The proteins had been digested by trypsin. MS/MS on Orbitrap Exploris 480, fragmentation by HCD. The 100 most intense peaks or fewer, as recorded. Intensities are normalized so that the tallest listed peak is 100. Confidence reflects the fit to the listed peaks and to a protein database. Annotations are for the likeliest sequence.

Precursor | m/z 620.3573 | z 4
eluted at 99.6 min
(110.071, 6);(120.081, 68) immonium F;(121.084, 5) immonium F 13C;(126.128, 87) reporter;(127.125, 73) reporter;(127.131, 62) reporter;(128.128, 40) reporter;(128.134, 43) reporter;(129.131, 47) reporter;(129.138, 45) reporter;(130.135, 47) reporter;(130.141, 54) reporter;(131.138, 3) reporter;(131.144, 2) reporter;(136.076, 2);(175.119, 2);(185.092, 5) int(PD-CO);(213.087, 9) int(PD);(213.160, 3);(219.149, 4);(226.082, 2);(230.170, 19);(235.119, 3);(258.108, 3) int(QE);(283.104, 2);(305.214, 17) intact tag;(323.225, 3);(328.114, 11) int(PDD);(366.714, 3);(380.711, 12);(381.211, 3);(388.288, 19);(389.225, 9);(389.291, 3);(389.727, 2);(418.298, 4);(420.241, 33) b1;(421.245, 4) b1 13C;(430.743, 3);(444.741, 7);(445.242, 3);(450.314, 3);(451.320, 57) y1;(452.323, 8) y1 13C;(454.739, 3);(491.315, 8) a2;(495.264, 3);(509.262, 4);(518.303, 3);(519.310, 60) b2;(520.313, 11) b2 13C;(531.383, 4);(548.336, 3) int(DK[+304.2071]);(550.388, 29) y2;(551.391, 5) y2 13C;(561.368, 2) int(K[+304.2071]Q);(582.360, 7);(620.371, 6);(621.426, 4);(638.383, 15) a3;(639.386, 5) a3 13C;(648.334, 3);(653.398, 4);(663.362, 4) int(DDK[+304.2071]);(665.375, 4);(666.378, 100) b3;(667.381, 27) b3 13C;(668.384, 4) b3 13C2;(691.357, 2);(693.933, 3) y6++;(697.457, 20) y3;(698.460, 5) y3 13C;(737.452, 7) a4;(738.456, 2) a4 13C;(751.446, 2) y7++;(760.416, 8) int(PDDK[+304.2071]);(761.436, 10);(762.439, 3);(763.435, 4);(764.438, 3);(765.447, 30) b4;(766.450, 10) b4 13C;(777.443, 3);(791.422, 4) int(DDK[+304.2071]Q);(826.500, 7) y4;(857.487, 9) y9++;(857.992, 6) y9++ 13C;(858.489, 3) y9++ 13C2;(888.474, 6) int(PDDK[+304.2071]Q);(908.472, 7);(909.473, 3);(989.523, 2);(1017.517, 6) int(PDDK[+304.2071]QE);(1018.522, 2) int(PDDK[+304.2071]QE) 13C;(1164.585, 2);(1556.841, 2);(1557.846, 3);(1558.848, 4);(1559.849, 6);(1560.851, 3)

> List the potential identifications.
[+304.2071]-DVFVPDDK[+304.2071]QEFVK[+304.2071] (0.99)

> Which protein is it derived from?
Myosin-7 (MYH7, P12883), residues 36 to 48.

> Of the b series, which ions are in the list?
b1, b2, b3 and b4.